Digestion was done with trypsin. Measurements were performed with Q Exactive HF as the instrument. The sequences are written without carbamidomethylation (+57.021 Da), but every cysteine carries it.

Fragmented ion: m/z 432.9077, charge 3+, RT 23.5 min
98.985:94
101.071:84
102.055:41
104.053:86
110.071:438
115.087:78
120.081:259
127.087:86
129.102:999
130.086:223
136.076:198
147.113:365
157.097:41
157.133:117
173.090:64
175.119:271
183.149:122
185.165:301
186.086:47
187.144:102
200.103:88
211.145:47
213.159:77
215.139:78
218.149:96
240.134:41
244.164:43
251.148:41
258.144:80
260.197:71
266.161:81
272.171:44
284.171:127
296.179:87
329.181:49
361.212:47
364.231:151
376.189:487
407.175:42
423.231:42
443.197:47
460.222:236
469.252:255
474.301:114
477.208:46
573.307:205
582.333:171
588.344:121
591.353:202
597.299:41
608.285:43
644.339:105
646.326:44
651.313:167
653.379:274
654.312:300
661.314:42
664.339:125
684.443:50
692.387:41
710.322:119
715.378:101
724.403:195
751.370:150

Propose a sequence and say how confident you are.
1. KEAMIAAINAHK (secure)

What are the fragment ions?
E immonium at 102.055, M immonium at 104.053, H immonium at 110.071, y1-18 at 129.102, y1-17 at 130.086, y1 at 147.113, b2-18 at 240.134, b2 at 258.144, y2-18 at 266.161, y2 at 284.171, b3 at 329.181, b4-17 at 443.197, b4 at 460.222, y4 at 469.252, b5 at 573.307, y5 at 582.333, b6 at 644.339, y6 at 653.379, b7 at 715.378, y7 at 724.403

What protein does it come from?
Choline/carnitine acyltransferase domain-containing protein (A0A7M7H5K0), residues 607 to 618; number of other genes with the same peptide: 3.

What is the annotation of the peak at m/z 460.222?
At m/z 460.222 the ion is b4, which denotes the first 4 residues (KEAM), charge 1+.

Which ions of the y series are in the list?
y1, y2, y4, y5, y6 and y7.